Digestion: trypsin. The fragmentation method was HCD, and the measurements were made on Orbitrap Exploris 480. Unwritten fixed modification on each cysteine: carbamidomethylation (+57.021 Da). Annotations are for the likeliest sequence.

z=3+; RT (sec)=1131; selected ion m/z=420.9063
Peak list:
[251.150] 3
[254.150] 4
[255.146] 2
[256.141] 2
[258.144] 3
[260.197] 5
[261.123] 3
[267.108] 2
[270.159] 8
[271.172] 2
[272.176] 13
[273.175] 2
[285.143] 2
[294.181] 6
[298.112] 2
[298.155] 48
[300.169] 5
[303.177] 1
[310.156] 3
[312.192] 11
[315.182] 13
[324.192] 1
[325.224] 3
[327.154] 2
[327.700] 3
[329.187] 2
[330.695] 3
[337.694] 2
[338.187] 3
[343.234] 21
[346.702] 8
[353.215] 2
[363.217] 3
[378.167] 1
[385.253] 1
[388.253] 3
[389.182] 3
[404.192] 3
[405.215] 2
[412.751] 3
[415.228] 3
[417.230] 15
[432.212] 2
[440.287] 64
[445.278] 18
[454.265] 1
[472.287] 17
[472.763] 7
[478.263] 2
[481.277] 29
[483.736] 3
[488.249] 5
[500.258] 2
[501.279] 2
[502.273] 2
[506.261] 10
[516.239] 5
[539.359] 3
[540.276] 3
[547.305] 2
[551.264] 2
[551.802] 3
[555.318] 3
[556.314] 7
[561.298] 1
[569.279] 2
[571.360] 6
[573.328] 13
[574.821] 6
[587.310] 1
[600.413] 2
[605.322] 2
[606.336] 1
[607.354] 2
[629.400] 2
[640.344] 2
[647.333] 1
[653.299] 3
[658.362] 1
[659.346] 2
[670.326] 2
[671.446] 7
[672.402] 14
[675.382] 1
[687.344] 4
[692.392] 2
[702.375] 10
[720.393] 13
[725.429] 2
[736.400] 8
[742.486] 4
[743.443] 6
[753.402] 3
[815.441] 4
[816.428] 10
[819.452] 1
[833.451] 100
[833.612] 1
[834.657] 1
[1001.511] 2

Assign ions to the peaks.
mz,ion
260.197,y2 +LK
388.253,y4 +GA
445.278,y5 +G
573.328,y6 +Q
736.400,y7 +Y
833.451,y8 +P
417.230,y8²⁺
481.277,y9²⁺ +K
300.169,b2 +LW
816.428,b6
1001.511,b9 +GGA
556.314,y6-NH3
472.763,y9-NH3²⁺
272.176,a2
415.228,p-NH3³⁺
389.182,internal PYQ

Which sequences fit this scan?
LWKPYQGGALK (confidence 99%)

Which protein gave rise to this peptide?
oxoglutarate dehydrogenase (succinyl-transferring) (sucA, Q1CZK3), residues 551 to 561.

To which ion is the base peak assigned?
m/z: 833.451 | Ion: y8 | Description: the last 8 residues (PYQGGALK), charge 1+

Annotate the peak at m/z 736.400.
m/z 736.400, ion y7, the last 7 residues (YQGGALK), charge 1+.

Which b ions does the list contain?
b2, b6 and b9.